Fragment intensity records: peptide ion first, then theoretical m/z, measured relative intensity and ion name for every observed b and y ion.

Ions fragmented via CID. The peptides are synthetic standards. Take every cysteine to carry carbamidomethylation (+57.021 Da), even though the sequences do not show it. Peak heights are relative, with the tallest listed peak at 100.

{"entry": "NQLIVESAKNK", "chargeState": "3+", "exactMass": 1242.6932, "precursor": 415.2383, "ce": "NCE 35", "peak_list": [[243.109, 13, "b2"], [274.164, 2, "y5++"], [338.685, 2, "y6++"], [356.193, 4, "b3"], [388.219, 18, "y7++"], [444.761, 36, "y8++"], [469.277, 1, "b4"], [492.280, 2, "b9++"], [501.303, 100, "y9++"], [547.320, 1, "y5"], [565.332, 6, "y10++"]]}

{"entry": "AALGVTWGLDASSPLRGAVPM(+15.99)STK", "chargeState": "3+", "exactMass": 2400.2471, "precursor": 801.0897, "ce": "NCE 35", "peak_list": [[313.187, 2, "b4"], [412.255, 7, "b5"], [513.303, 4, "b6"], [579.281, 6, "y5"], [586.826, 11, "y11++"], [630.342, 26, "y12++"], [673.858, 8, "y13++"], [678.349, 1, "y6"], [699.382, 6, "b7"], [709.377, 5, "y14++"], [756.404, 3, "b8"], [766.891, 19, "y15++"], [823.433, 11, "y16++"], [851.943, 72, "y17++"], [862.460, 2, "b18++"], [869.488, 3, "b9"], [911.994, 5, "b19++"], [944.983, 49, "y18++"], [984.515, 2, "b10"], [995.507, 100, "y19++"], [1045.041, 12, "y20++"], [1055.552, 2, "b11"], [1073.552, 28, "y21++"], [1130.094, 4, "y22++"], [1142.584, 6, "b12"]]}

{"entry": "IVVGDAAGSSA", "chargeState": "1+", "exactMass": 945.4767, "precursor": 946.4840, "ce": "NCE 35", "peak_list": [[369.250, 5, "b4"], [392.178, 5, "y5"], [463.215, 8, "y6"], [484.277, 4, "b5"], [555.314, 32, "b6"], [578.242, 4, "y7"], [626.351, 59, "b7"], [635.263, 36, "y8"], [683.372, 38, "b8"], [734.332, 66, "y9"], [770.404, 100, "b9"], [833.400, 3, "y10"], [857.436, 84, "b10"]]}

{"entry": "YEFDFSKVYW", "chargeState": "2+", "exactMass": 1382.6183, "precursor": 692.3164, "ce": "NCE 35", "peak_list": [[205.097, 16, "y1"], [293.113, 50, "b2"], [368.160, 51, "y2"], [440.182, 11, "b3"], [467.229, 4, "y3"], [508.740, 2, "b8++"], [546.263, 6, "y8++"], [555.209, 20, "b4"], [590.271, 9, "b9++"], [595.324, 11, "y4"], [610.785, 2, "y9++"], [682.356, 33, "y5"], [702.277, 5, "b5"], [789.309, 8, "b6"], [829.424, 26, "y6"], [917.404, 11, "b7"], [944.451, 26, "y7"], [1016.472, 67, "b8"], [1091.520, 92, "y8"], [1179.536, 100, "b9"], [1220.562, 2, "y9"]]}

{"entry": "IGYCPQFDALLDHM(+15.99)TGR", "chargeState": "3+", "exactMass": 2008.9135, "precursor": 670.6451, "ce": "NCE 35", "peak_list": [[309.145, 1, "y5++"], [334.176, 4, "b3"], [480.223, 1, "y4"], [494.207, 7, "b4"], [515.261, 4, "y9++"], [572.774, 1, "y10++"], [617.282, 3, "y5"], [646.309, 2, "y11++"], [710.338, 2, "y12++"], [732.309, 3, "y6"], [758.864, 100, "y13++"], [839.374, 32, "b14++"], [845.393, 2, "y7"], [920.411, 12, "y15++"], [948.922, 30, "y16++"], [981.413, 1, "b8"], [1029.515, 1, "y9"]]}

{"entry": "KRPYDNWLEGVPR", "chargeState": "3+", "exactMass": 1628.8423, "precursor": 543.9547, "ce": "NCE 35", "peak_list": [[175.119, 4, "y1"], [272.172, 15, "y2"], [273.163, 4, "b4++"], [285.203, 9, "b2"], [330.677, 3, "b5++"], [335.698, 4, "y6++"], [371.240, 5, "y3"], [387.698, 2, "b6++"], [428.262, 60, "y4"], [485.759, 7, "y8++"], [537.280, 20, "b8++"], [557.304, 100, "y5"], [601.801, 54, "b9++"], [630.312, 6, "b10++"], [660.346, 13, "b5"], [670.388, 41, "y6"], [673.330, 7, "y11++"], [679.846, 12, "b11++"], [728.373, 1, "b12++"], [751.381, 5, "y12++"], [774.389, 7, "b6"], [856.468, 2, "y7"], [960.469, 6, "b7"], [970.510, 2, "y8"], [1073.553, 2, "b8"]]}

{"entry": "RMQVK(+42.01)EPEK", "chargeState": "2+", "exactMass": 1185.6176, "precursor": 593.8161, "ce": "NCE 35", "peak_list": [[258.142, 4, "b4++"], [276.155, 2, "y2"], [336.682, 4, "y5++"], [343.194, 2, "b5++"], [373.208, 40, "y3"], [407.716, 1, "b6++"], [416.207, 3, "b3"], [456.242, 2, "b7++"], [502.251, 4, "y4"], [515.276, 10, "b4"], [520.763, 2, "b8++"], [672.356, 5, "y5"], [685.381, 21, "b5"], [771.425, 2, "y6"], [814.424, 100, "b6"], [899.483, 2, "y7"], [911.477, 2, "b7"], [1030.524, 3, "y8"], [1040.519, 32, "b8"]]}

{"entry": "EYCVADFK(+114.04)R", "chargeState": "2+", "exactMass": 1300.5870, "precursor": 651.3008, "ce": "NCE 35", "peak_list": [[293.113, 4, "b2"], [340.180, 2, "y4++"], [375.698, 2, "y5++"], [417.257, 20, "y2"], [425.233, 2, "y6++"], [453.144, 16, "b3"], [505.248, 47, "y7++"], [552.212, 10, "b4"], [564.325, 48, "y3"], [586.779, 82, "y8++"], [623.249, 26, "b5"], [679.352, 58, "y4"], [738.276, 10, "b6"], [750.389, 100, "y5"], [849.458, 40, "y6"], [885.345, 4, "b7"], [1009.488, 17, "y7"], [1127.483, 8, "b8"]]}